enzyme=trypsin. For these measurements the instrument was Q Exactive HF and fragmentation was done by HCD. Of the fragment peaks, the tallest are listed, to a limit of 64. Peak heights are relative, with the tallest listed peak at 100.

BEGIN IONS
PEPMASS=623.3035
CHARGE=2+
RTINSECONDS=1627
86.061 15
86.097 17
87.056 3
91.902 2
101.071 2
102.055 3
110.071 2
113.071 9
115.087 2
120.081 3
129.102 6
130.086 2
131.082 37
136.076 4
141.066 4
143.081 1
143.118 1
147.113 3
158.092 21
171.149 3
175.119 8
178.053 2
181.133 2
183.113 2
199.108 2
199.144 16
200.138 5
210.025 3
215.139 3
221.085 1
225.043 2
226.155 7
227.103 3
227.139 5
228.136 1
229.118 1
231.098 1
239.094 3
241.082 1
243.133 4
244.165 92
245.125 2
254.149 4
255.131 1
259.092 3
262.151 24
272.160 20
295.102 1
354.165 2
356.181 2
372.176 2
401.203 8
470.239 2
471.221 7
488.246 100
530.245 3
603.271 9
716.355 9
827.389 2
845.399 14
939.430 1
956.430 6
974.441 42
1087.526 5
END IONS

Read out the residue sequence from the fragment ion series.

The 2+ precursor ion, m/z 623.3035, has neutral mass 1244.592 Da.

y series, read from the C-terminus, starting from water plus a proton (19.018):
y1 175.119: +156.101 = R
y2 262.151: +87.032 = S
y4 488.246: +226.095 = a gap, perhaps E + P
y5 603.271: +115.025 = D
y6 716.355: +113.084 = L/I
y7 845.399: +129.044 = E
y8 974.441: +129.042 = E
y9 1087.526: +113.085 = L/I
Delta (MH+ - last y): 158.07 = T with the terminal +57.02

In the b series, reading runs from the N-terminus and begins at a proton (1.007):
b? 272.160: +271.153 = a gap of unknown composition
b? 401.203: +129.043 = E
b? 530.245: +129.042 = E

So far the sequence reads (+57.02)-TLEELD{226.095}SR, with masses in place of the unread parts. I and L are not distinguished.

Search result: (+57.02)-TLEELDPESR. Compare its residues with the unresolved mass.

PE weighs 226.095, for the gap of 226.095.
The peptide's calculated mass is 1244.588 Da.

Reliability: 85%
Identified fragments:
ion	m/z
y1	175.119
y2	262.151
y4	488.246
y5	603.271
y6	716.355
y7	845.399
y8	974.441
y9	1087.526
b2	272.160
b3	401.203
b4	530.245
y1-NH3	158.092
y2-NH3	245.125
y4-H2O	470.239
y4-NH3	471.221
y7-H2O	827.389
y8-H2O	956.430
b2-H2O	254.149
a1	131.082
a2	244.165
internal-PE-CO	199.108
internal-LE-CO	215.139
internal-PE	227.103
internal-LD	229.118
internal-EE-CO	231.098
internal-EE-H2O	241.082
internal-LE	243.133
internal-EE	259.092
internal-LEE-H2O	354.165
internal-LEE	372.176
imm. L/I	86.097
imm. E	102.055